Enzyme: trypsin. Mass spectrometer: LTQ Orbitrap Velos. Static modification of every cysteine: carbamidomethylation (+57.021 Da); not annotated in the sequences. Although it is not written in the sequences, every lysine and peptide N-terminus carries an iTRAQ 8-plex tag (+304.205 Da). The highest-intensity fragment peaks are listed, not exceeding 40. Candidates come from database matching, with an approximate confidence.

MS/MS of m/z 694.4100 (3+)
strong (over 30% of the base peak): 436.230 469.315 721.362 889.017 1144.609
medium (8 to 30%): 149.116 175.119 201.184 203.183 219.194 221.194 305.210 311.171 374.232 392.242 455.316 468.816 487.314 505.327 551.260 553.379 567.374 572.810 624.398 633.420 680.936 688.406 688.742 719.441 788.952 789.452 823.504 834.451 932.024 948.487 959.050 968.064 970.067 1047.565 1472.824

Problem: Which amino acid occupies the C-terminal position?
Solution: R, arginine.

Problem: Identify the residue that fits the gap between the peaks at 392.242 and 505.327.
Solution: The gap equals 113.085 and corresponds to leucine or isoleucine (L/I), which has a residue mass of 113.084.

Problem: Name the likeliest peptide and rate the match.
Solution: SLKPVNIGIN[+0.9840]GFGR
Match probability: 0.99

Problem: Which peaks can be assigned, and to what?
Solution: 175.119 y1, 305.210 intact tag, 311.171 internal-PVN, 392.242 b1, 436.230 y4, 469.315 b3 2+, 487.314 b2-H2O, 505.327 b2, 551.260 y5, 567.374 b5 2+, 572.810 y11 2+, 624.398 b6 2+, 680.936 b7 2+, 688.406 parent-H2O 3+, 688.742 parent-NH3 3+, 721.362 y7, 788.952 y12 2+, 789.452 y12 2+ isotope, 823.504 b10 2+, 834.451 y8, 948.487 y9, 1047.565 y10, 1144.609 y11